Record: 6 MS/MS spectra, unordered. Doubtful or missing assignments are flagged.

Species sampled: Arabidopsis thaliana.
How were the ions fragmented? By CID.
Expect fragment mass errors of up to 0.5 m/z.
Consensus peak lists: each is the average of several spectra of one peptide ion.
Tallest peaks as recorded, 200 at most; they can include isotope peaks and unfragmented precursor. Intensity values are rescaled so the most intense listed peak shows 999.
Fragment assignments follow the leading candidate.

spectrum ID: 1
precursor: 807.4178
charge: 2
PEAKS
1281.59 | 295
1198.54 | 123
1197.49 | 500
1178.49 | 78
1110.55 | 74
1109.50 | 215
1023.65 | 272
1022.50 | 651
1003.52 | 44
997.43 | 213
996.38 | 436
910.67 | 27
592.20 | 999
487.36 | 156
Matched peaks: b2-H2O = 487.36 | y6 = 592.20 | y10 = 996.38 | y10 M+1 = 997.43 | b7 = 1022.50 | b7 M+1 = 1023.65 | y11 or b8 = 1109.50 | y12-H2O = 1178.49 | b10 = 1281.59
Peptide call: (itraq8)-LSISTTDSGDASR
Confidence in the match: probable, 90%
Molecular formula: C58[13C]7H112N19[15N]O27 | Order not shown by the fragments: L1-I3, S4-D7, S8-D10, A11-R13

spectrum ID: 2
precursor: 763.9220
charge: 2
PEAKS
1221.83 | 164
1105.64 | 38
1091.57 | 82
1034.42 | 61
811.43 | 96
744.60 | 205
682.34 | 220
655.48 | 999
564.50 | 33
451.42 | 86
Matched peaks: y5-NH3 = 564.50 | y6 = 682.34 | y7 = 811.43 | b7-H2O = 1091.57 | y10-H2O = 1105.64
Peptide call: (itraq8)-VQLAETYLSQA
Confidence in the match: uncertain, 60%

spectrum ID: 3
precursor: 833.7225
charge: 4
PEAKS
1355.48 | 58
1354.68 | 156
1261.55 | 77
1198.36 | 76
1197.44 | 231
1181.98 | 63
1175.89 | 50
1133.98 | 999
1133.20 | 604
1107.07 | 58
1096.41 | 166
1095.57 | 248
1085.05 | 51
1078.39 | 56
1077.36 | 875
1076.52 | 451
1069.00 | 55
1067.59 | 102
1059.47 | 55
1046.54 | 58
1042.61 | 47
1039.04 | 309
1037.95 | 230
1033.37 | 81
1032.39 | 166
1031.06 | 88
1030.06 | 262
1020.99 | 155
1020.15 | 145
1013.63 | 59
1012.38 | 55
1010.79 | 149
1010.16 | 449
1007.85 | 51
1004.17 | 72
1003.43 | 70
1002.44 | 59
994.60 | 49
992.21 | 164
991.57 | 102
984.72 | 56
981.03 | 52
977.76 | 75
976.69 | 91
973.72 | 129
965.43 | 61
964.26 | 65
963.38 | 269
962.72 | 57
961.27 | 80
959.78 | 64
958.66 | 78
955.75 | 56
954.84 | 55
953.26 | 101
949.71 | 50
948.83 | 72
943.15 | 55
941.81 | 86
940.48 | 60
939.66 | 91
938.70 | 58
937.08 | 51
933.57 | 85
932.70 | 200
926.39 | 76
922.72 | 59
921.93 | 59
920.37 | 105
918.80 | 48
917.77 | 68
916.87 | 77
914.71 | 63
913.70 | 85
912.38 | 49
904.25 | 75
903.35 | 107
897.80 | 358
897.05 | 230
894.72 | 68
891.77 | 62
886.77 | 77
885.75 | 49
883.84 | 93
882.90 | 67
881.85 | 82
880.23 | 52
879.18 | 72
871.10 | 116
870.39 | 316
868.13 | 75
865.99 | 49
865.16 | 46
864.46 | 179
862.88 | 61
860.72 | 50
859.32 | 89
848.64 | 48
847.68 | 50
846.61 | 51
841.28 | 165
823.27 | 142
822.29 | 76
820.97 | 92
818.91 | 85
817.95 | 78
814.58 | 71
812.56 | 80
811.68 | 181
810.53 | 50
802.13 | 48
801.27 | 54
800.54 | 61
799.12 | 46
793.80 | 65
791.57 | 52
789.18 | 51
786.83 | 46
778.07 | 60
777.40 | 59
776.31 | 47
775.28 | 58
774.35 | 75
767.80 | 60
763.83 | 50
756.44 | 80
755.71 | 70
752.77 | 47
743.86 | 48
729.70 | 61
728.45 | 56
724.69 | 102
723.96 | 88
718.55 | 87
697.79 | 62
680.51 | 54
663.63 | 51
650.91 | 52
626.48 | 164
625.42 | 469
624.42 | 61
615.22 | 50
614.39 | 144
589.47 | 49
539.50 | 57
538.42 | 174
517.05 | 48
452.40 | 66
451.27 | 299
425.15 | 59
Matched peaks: y1 = 451.27 | y1 M+1 = 452.40 | y2 = 538.42 | y2 M+1 = 539.50 | y3 = 625.42 | y3 M+1 = 626.48 | y4 = 724.69 | y5 = 811.68 | y5 M+1 = 812.56 | b16^2 = 913.70 | y6 = 939.66 | y6 M+1 = 940.48 | b17^2 = 963.38 | b18^2 = 991.57 | b19^2 = 1020.15 | y7 = 1067.59 | b20^2 = 1076.52 | b21^2 = 1133.20 | b22^2 = 1197.44 | b25^2 = 1354.68
Peptide call: (itraq8)-TAIGVLGDLADTLGSHVGGLIQQSVSSK(itraq8)
Confidence in the match: secure, 99%
Molecular formula: C131[13C]14H247N39[15N]2O47 | Order not shown by the fragments: T1-H16

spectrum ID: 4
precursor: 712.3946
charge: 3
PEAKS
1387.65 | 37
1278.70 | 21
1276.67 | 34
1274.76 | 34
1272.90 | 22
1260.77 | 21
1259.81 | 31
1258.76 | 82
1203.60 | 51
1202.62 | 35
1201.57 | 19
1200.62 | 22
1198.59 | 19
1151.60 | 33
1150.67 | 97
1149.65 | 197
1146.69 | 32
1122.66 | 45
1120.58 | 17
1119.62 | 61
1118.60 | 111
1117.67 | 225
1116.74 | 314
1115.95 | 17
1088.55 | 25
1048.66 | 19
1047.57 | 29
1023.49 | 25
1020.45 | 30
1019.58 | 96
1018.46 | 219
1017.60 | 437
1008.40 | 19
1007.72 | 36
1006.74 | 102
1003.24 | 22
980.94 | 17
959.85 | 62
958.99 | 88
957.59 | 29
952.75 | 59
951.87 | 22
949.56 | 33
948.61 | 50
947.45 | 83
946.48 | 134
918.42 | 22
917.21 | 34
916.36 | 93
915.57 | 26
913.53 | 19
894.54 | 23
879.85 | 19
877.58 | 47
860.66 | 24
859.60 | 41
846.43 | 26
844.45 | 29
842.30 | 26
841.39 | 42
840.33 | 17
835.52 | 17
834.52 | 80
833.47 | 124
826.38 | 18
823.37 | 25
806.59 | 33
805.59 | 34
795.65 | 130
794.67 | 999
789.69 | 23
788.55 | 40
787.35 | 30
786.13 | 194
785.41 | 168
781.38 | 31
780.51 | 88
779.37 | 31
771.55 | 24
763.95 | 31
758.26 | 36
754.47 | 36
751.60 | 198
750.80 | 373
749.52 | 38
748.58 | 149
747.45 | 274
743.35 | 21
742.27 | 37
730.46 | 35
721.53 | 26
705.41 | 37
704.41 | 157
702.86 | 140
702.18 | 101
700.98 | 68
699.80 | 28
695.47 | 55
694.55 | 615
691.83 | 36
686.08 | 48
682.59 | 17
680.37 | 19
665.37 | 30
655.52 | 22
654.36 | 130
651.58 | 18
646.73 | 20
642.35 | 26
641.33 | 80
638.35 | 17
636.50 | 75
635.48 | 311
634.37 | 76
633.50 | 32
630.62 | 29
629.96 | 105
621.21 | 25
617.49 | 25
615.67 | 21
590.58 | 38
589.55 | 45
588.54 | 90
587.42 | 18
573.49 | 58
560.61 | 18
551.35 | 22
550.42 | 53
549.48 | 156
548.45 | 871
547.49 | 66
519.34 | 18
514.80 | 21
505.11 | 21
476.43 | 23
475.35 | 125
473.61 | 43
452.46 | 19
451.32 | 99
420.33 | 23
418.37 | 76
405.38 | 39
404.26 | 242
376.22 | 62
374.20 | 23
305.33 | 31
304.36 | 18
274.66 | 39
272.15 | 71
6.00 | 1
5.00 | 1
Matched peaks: b1 = 420.33 | y1 = 451.32 | y1 M+1 = 452.46 | y2 = 548.45 | y2 M+1 = 549.48 | b9^2 = 629.96 | b3 = 634.37 | y3 = 635.48 | y3 M+1 = 636.50 | b10^2 = 694.55 | b4 = 747.45 | b11^2 = 750.80 | b12-H2O^2 = 785.41 | b12^2 = 794.67 | b5 = 844.45 | y5-H2O = 859.60 | y5 = 877.58 | y7 = 1047.57 | y7 M+1 = 1048.66 | b7 = 1088.55 | b9 = 1258.76 | b9 M+1 = 1259.81 | b10 = 1387.65
Peptide call: (itraq8)-DVDLPDEGLELSPK(itraq8)
Confidence in the match: secure, 99%
Molecular formula: C80[13C]14H155N21[15N]2O32 | Order not shown by the fragments: V2-D3, D6-E7, G8-L9

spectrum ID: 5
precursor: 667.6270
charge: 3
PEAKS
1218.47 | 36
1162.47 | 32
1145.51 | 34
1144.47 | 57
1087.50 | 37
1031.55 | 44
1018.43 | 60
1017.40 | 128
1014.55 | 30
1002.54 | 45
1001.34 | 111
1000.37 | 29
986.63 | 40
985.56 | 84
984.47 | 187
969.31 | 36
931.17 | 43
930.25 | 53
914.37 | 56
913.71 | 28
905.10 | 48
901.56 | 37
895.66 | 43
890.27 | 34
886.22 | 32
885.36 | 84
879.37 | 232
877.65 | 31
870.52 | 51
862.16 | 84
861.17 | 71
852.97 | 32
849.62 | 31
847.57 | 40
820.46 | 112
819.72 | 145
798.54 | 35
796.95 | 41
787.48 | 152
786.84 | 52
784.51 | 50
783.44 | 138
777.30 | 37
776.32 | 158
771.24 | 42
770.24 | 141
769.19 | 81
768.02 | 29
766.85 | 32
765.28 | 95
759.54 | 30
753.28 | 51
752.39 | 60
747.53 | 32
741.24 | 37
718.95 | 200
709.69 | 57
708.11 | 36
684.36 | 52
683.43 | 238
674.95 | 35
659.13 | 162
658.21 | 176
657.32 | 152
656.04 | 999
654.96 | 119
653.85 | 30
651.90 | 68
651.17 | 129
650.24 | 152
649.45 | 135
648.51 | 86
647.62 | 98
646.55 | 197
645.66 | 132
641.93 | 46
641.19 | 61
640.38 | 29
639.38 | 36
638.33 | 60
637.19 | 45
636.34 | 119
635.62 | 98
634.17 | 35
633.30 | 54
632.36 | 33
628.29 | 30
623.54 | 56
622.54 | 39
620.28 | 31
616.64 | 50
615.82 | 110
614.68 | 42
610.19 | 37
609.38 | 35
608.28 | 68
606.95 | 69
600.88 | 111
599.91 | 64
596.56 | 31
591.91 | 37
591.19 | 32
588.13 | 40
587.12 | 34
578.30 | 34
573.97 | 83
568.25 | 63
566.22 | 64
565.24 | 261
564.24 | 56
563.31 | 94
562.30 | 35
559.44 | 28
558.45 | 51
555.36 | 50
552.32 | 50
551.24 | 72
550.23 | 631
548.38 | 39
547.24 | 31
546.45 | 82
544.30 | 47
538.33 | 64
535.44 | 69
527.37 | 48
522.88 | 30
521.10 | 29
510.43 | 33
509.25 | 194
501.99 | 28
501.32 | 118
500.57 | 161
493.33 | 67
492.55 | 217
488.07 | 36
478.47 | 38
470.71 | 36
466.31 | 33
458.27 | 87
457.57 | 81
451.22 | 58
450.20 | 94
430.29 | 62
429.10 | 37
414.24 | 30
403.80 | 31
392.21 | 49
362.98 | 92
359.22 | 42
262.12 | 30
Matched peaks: y2 = 262.12 | y4 = 450.20 | y9^2 = 509.25 | y10-H2O^2 or y10-NH3^2 = 550.23 | y5 = 565.24 | y5 M+1 = 566.22 | b8-H2O^2 = 600.88 | b3 = 608.28 | b3 M+1 = 609.38 | y11^2 = 615.82 | y6 = 636.34 | y6 M+1 = 637.19 | b9^2 = 683.43 | b10^2 = 718.95 | y7-H2O = 765.28 | b11^2 = 776.32 | y7 = 783.44 | y7 M+1 = 784.51 | b12^2 = 819.72 | b5 = 885.36 | b5 M+1 = 886.22 | b6 = 984.47 | b6 M+1 = 985.56 | y9 = 1017.40 | y9 M+1 = 1018.43 | b8 = 1218.47
Peptide call: (itraq8)-DMGYNVSM(ox)M(ox)ADSTSR
Confidence in the match: secure, 98%
Molecular formula: C72[13C]7H129N22[15N]O31S3 | Order not shown by the fragments: D1-G3, S7-M8, S14-R15

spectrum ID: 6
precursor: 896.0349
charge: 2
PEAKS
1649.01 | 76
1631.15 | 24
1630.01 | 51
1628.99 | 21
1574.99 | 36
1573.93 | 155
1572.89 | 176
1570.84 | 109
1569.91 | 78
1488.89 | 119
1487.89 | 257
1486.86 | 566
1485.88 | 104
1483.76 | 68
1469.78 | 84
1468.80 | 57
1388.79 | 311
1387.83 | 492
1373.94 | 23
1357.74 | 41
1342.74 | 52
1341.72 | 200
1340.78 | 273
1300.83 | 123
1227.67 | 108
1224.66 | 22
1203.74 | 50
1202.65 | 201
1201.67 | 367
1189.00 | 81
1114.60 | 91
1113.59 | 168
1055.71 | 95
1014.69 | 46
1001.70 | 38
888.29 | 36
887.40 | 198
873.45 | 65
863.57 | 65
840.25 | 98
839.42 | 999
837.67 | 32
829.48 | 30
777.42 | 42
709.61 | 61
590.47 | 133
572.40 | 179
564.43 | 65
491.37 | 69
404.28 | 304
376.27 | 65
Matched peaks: a1 = 376.27 | b1 = 404.28 | b2 = 491.37 | y2 = 564.43 | b3-H2O = 572.40 | b3 = 590.47 | a4 = 709.61 | y4 = 777.42 | b7 = 1014.69 | b8 = 1113.59 | b8 M+1 = 1114.60 | y8 = 1201.67 | y8 M+1 = 1202.65 | b9 = 1227.67 | y9 = 1300.83 | b10 = 1340.78 | b10 M+1 = 1341.72 | y10 = 1387.83 | y10 M+1 = 1388.79
Peptide call: (itraq8)-VSVFYGGVNIK(itraq8)
Confidence in the match: secure, 99%
Molecular formula: C70[13C]14H135N19[15N]2O21 | Order not shown by the fragments: F4-G7